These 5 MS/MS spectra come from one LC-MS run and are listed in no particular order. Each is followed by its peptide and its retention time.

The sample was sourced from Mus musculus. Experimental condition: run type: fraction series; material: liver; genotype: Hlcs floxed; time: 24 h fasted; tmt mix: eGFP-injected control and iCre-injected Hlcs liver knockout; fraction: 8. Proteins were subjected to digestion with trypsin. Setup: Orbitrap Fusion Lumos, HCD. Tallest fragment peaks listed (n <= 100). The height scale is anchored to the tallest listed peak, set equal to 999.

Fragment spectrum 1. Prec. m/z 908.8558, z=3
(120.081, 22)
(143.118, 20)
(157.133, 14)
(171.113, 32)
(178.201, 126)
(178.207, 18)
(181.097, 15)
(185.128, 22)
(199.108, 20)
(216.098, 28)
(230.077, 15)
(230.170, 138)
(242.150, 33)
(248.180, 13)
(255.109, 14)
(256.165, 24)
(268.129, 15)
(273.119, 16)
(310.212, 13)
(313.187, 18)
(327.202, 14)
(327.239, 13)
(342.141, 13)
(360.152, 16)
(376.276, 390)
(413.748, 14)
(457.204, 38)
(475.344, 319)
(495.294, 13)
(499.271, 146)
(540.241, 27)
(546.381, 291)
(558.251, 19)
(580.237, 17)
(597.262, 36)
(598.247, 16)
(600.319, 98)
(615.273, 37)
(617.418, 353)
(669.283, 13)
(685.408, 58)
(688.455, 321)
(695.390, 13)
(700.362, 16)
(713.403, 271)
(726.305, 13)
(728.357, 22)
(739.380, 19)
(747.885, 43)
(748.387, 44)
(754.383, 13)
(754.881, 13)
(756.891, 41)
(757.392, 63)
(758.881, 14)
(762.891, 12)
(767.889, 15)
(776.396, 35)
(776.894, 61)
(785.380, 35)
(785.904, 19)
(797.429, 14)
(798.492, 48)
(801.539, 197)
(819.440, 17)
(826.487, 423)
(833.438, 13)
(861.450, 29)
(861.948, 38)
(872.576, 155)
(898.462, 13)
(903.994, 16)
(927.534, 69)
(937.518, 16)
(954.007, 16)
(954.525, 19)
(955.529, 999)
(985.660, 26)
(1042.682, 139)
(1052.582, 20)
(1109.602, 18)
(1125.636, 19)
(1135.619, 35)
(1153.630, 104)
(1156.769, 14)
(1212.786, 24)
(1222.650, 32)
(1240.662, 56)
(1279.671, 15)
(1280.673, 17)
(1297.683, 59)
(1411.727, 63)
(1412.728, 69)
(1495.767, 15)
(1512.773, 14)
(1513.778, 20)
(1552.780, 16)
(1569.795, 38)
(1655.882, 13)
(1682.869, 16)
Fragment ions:
376.276,y1
475.344,y2
546.381,y3
617.418,y4
688.455,y5
801.539,y6
872.576,y7
985.660,y8
1042.682,y9
1212.786,y11
499.271,b3
600.319,b4
713.403,b5
826.487,b6
955.529,b7
1052.582,b8
1153.630,b9
1240.662,b10
1297.683,b11
1411.727,b12
1512.773,b13
1569.795,b14
1682.869,b15
695.390,b5-H2O
937.518,b7-H2O
1135.619,b9-H2O
1222.650,b10-H2O
1279.671,b11-H2O
1552.780,b14-NH3
685.408,a5
798.492,a6
927.534,a7
1125.636,a9
143.118,int GI-CO
157.133,int LA-CO
171.113,int GI
181.097,int PT-H2O
185.128,int LA
199.108,int PT
216.098,int NT
242.150,int GLA
255.109,int GNT-H2O
256.165,int ALA
273.119,int GNT
313.187,int AAAV
327.202,int ALAA
360.152,int TSGN
457.204,int PTSGN
558.251,int PTSGNT
230.170,intact tag
1280.673,b11-H2O 13C
1412.728,b12 13C
1513.778,b13 13C
Ranked matches:
1. [+229.1629]-PGDTIIEPTSGNTGIGLALAAAVK[+229.1629]	99%
RT: 70.7 min

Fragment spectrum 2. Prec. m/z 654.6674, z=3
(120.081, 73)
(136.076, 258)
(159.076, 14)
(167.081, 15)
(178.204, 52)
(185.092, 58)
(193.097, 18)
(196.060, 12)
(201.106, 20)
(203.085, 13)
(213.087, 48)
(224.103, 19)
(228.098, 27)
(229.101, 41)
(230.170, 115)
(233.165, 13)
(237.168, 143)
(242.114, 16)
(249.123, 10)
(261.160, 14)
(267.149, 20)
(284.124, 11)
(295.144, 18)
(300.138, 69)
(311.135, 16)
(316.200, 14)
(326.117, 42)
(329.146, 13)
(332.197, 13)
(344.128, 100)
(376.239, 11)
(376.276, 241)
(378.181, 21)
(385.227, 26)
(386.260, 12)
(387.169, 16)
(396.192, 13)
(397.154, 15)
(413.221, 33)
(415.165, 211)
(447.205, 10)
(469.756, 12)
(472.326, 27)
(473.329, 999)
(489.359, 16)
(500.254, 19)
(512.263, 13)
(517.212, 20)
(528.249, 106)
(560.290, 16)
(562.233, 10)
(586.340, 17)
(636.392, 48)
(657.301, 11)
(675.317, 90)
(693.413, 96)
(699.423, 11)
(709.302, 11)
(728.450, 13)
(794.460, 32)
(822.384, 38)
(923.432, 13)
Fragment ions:
376.276,y1
473.329,y2
237.168,y2^2+
636.392,y3
693.413,y4
794.460,y5
213.087,b2
344.128,b3
415.165,b4
528.249,b5
675.317,b6
822.384,b7
923.432,b8
326.117,b3-H2O
397.154,b4-H2O
657.301,b6-H2O
185.092,a2
387.169,a4
500.254,a5
159.076,int GT
201.106,int PM-CO
203.085,int MA
229.101,int PM
233.165,int IF-CO
249.123,int FT
261.160,int IF
267.149,int FF-CO
295.144,int FF
300.138,int PMA
332.197,int AIF
378.181,int FFT-H2O
396.192,int FFT
413.221,int PMAI
560.290,int PMAIF
120.081,immonium F
136.076,immonium Y
230.170,intact tag
Ranked matches:
1. DPMAIFFTSGTTGYPK[+229.1629]	99%
RT: 70.2 min

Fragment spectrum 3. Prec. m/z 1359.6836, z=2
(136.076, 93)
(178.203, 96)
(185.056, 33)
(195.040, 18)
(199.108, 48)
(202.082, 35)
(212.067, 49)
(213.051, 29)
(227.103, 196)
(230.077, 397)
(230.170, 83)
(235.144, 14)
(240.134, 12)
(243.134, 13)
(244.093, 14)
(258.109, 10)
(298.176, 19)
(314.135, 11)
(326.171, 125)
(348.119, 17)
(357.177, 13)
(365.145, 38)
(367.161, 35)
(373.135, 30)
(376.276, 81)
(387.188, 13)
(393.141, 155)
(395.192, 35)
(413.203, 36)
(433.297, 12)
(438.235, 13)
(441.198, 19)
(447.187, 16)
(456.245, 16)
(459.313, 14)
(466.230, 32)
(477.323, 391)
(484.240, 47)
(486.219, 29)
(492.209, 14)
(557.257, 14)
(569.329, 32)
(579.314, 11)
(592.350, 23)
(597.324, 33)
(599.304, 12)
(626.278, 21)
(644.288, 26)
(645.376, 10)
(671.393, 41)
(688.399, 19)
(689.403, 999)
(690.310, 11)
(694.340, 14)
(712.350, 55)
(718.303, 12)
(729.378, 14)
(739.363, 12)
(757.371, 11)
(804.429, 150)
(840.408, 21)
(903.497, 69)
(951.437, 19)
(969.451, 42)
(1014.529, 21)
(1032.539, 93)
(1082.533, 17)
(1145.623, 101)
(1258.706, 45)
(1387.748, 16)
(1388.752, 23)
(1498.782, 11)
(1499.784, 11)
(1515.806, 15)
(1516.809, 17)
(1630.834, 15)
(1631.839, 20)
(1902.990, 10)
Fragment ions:
376.276,y1
477.323,y2
592.350,y3
689.403,y4
804.429,y5
903.497,y6
1032.539,y7
1145.623,y8
1258.706,y9
1387.748,y10
1515.806,y11
1630.834,y12
230.077,b2
393.141,b3
492.209,b4
718.303,b6
459.313,y2-H2O
671.393,y4-H2O
1014.529,y7-H2O
1498.782,y11-NH3
212.067,b2-H2O
213.051,b2-NH3
202.082,a2
365.145,a3
690.310,a6
199.108,int PE-CO
227.103,int PE
243.134,int EI
244.093,int DQ
258.109,int QE
314.135,int PDT
326.171,int VPE
357.177,int LDQ
373.135,int DQE
387.188,int EVSA
413.203,int PEVS
441.198,int EVDP
484.240,int PEVSA
486.219,int LDQE
597.324,int PEVSAL
136.076,immonium Y
230.170,intact tag
1388.752,y10 13C
1499.784,y11-NH3 13C
1516.809,y11 13C
1631.839,y12 13C
Ranked matches:
1. DNYVPEVSALDQEIIEVDPDTK[+229.1629]	99%
RT: 70.8 min

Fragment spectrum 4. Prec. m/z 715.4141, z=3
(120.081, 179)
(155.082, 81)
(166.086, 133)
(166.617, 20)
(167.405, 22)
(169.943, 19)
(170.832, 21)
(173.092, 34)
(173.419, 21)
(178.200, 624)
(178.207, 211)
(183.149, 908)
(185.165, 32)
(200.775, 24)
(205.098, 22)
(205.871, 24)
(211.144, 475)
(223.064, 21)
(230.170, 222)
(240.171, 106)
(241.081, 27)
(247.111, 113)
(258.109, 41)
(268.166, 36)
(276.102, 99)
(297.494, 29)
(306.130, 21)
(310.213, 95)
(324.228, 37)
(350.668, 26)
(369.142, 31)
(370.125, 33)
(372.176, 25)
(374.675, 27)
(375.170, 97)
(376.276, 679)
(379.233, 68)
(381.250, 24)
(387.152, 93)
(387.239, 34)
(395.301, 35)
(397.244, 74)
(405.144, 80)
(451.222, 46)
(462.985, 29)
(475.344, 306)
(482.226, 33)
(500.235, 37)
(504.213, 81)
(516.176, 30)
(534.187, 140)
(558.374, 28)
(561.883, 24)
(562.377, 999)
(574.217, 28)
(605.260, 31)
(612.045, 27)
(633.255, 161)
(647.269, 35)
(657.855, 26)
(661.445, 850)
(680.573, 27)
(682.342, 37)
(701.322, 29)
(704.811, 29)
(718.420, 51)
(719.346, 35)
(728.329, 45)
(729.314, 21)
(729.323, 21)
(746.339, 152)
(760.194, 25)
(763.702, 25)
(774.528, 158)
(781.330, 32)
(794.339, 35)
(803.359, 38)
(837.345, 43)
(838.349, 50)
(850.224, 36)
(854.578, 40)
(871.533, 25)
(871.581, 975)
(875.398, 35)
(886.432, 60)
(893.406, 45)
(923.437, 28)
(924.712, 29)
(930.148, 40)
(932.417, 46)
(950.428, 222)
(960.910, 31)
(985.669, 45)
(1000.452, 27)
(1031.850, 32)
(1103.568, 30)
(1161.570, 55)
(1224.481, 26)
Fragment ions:
376.276,y1
475.344,y2
562.377,y3
661.445,y4
774.528,y5
871.581,y6
247.111,b2
375.170,b3
504.213,b4
633.255,b5
746.339,b6
893.406,b7
950.428,b8
682.342,b6-CH4SO
728.329,b6-H2O
729.314,b6-NH3
875.398,b7-H2O
886.432,b8-CH4SO
932.417,b8-H2O
605.260,a5
155.082,int GP
183.149,int PI-CO
205.098,int FG
211.144,int PI
258.109,int QE
268.166,int GPI
276.102,int M[+15.9949]Q
310.213,int PIV
324.228,int PIL
369.142,int QEE-H2O
372.176,int EEI
381.250,int GPIL
387.152,int QEE
397.244,int PIVS
405.144,int M[+15.9949]QE
500.235,int QEEI
534.187,int M[+15.9949]QEE
120.081,immonium F
230.170,intact tag
Ranked matches:
1. VM[+15.9949]QEEIFGPILPIVSVK[+229.1629]	99%
RT: 73.5 min

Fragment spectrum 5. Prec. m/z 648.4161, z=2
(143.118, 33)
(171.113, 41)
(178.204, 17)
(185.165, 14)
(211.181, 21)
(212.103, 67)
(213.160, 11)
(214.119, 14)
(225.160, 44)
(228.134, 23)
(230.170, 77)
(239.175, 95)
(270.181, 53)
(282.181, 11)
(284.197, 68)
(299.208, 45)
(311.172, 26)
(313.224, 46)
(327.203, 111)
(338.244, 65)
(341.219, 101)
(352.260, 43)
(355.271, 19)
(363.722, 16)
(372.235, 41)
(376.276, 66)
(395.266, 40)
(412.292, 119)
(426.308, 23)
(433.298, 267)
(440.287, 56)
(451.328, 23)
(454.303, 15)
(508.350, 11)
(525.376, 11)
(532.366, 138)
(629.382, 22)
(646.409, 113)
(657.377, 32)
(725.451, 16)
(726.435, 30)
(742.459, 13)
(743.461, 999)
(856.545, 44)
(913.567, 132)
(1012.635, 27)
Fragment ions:
376.276,y1
433.298,y2
532.366,y3
646.409,y4
743.461,y5
372.235,y5^2+
856.545,y6
913.567,y7
1012.635,y8
171.113,b2
284.197,b3
440.287,b5
629.382,y4-NH3
726.435,y5-NH3
363.722,y5-NH3^2+
143.118,a2
412.292,a5
185.165,int IV-CO
212.103,int PN
213.160,int IV
214.119,int NV
270.181,int GIV
311.172,int PNV
327.203,int GIVG
230.170,intact tag
Ranked matches:
1. IGIVGLPNVGK[+229.1629]	99%
RT: 60.2 min